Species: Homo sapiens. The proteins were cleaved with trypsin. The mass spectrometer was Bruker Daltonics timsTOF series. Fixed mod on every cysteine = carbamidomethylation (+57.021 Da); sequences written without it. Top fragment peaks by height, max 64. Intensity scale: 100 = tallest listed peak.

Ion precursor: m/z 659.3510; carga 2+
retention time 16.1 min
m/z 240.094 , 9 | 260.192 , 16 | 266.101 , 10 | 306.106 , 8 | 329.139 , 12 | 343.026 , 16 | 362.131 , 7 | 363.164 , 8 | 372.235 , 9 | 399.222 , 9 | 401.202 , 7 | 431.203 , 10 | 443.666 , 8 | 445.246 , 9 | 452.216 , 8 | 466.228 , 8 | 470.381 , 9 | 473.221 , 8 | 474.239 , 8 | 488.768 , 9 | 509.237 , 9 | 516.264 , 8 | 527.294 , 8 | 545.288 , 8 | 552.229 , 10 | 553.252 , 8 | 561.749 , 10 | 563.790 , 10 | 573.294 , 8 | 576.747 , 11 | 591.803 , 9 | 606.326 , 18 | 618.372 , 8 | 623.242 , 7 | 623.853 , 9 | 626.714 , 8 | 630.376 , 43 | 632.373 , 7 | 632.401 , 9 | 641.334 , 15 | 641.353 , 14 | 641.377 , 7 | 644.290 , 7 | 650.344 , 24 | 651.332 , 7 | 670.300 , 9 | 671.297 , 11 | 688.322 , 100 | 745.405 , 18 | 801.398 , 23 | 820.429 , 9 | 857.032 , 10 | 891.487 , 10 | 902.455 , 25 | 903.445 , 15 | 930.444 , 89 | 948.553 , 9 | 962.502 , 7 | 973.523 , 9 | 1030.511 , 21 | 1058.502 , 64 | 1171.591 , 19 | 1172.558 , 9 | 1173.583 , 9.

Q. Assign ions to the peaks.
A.
260.19 y2
401.20 b7 2+
573.29 b5
630.38 y5
650.34 p-H2O 2+
670.30 b6-H2O
671.30 b6-NH3
688.32 b6
745.41 y6
801.40 b7
902.46 a8
930.44 b8
973.52 y8
1030.51 a9
1058.50 b9
1171.59 b10

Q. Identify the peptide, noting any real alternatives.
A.
#1 TSRVEDLEQLK (99%)

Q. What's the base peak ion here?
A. That peak, m/z 688.322, is b6: the first 6 residues (TSRVED), charge 1+.